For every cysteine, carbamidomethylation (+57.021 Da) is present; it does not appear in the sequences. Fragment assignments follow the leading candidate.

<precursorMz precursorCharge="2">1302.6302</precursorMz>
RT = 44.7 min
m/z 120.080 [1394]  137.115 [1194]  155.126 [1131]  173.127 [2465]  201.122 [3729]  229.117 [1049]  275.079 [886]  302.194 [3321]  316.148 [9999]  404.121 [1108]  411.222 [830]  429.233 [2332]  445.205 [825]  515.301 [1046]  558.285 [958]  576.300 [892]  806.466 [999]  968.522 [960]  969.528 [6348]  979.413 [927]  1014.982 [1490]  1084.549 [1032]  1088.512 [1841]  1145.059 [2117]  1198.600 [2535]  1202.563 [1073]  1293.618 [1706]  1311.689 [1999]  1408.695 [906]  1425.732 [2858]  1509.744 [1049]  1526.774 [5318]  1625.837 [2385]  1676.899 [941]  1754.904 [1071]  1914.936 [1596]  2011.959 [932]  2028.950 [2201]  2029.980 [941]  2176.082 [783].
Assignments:
969.528 → y8
1084.549 → y9
1198.600 → y10
1311.689 → y11
1425.732 → y12
1526.774 → y13
1625.837 → y14
1754.904 → y15
1914.936 → y16
2028.950 → y17
1014.982 → y17^2
1088.512 → y18^2
1145.059 → y19^2
1202.563 → y20^2
201.122 → b2
316.148 → b3
429.233 → b4
576.300 → b5
979.413 → b8
1408.695 → y12-17
1509.744 → y13-17
2011.959 → y17-17
411.222 → b4-18
558.285 → b5-18
173.127 → a2
1293.618 → precursor-18^2
120.080 → Imm-F
Peptide call: SLDLFNCEVTNLNDYGENVFKL, 90%
PTMs: only the fixed ones; Molecular formula: C115H174N28O39S; Intensity explained: 80%; Bonds covered: 13 of 21; Source protein: Putative uncharacterized protein ANP32CP (ANP32CP, O43423); Measured neutral mass: 2603.246 Da

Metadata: This sample is of Homo sapiens origin. Recorded for this sample: material: primary proximal tubular epithelial cells; method: SILAC spike-in (heavy reference), Q Exactive. Fragment ions were generated by HCD.